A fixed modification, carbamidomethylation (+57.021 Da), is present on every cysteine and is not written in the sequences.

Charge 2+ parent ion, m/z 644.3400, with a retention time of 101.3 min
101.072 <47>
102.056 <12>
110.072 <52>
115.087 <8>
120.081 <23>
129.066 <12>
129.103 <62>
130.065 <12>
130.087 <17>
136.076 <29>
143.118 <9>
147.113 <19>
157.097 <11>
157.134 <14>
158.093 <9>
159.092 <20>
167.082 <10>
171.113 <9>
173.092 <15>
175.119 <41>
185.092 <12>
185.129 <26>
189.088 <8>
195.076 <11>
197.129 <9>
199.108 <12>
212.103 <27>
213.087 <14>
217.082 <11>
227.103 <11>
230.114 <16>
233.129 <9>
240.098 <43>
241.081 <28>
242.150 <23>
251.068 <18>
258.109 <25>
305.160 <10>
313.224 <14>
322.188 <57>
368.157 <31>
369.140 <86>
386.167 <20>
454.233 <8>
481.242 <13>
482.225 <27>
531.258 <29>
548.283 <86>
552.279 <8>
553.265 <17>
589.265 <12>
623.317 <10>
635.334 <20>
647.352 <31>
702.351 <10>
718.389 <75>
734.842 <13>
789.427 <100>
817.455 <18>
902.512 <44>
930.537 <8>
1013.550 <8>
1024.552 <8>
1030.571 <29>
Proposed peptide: QEQLAAVPEFR, probability 99%
Formula: C57H90N16O18
Calculated mass: 1286.6619 Da
Mass error: +2.8 ppm
Bond coverage: 8 of 10
Protein's organism: Homo sapiens
Peak labels: 101.072 (a1+), 102.056 (Imm-E), 120.081 (Imm-F), 143.118 (int AV-CO), 157.134 (int LA-CO), 158.093 (y1-NH3+), 171.113 (int AV), 175.119 (y1+), 185.129 (int LA), 197.129 (int VP), 199.108 (int PE-CO), 227.103 (int PE), 230.114 (a2+), 240.098 (b2-H2O+), 241.081 (b2-NH3+), 242.150 (int QL), 258.109 (b2+), 305.160 (y2-NH3+), 322.188 (y2+), 368.157 (b3-H2O+), 369.140 (b3-NH3+), 386.167 (b3+), 481.242 (b4-H2O+), 482.225 (b4-NH3+), 531.258 (y4-NH3+), 548.283 (y4+), 552.279 (b5-H2O+), 553.265 (b5-NH3+), 623.317 (b6-H2O+), 635.334 (p-H2O++), 647.352 (y5+), 718.389 (y6+), 789.427 (y7+), 902.512 (y8+), 1013.550 (y9-NH3+), 1030.571 (y9+)

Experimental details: Source organism: Homo sapiens. Conditions of this sample: material: colon mucosa biopsy (sigmoid); clinical group: ulcerative colitis (non-inflamed tissue); method: nanoLC C18, Q Exactive Plus, positive DDA, label-free. Tandem mass spectra were obtained by HCD.